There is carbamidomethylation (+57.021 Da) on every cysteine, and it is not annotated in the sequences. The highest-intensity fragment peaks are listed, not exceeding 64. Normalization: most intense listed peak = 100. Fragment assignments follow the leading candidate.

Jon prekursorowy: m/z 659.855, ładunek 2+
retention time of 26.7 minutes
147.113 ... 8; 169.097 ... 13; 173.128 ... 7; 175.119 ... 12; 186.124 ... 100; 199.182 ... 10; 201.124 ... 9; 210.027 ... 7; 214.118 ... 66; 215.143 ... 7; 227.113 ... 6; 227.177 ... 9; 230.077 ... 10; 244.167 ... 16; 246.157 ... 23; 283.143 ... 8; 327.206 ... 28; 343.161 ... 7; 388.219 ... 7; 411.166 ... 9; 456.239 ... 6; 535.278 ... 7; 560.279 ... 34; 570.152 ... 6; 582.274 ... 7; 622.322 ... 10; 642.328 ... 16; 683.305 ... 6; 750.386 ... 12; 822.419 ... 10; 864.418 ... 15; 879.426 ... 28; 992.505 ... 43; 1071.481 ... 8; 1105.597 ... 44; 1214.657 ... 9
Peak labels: y1+ +K (147.113), y2+ +P (244.167), y4+ +GS (388.219), y5+ +F (535.278), y6+ +S (622.322), y7+ +Q (750.386), y8+ +E (879.426), y9+ +I (992.505), y10+ +I (1105.597), b2+ +NV (214.118), b3+ +I (327.206), a2+ (186.124), int II-CO (199.182), int II (227.177)
Proposed peptide: NVIIEQSFGSPK
Assignment confidence: very strong
Modified residues: none
Elemental formula: C59H95N15O19
Monoisotopic mass: 1317.6929 Da
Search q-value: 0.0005
Precursor neutral mass: 1317.695 Da

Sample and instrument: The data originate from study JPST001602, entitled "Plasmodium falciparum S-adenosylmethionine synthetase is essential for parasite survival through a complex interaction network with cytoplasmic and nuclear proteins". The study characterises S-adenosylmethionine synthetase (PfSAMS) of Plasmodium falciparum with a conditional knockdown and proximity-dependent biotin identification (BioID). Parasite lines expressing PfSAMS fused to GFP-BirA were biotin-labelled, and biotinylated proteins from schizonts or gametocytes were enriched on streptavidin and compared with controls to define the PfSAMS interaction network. The proteins had been digested by trypsin. The fragments were produced by HCD.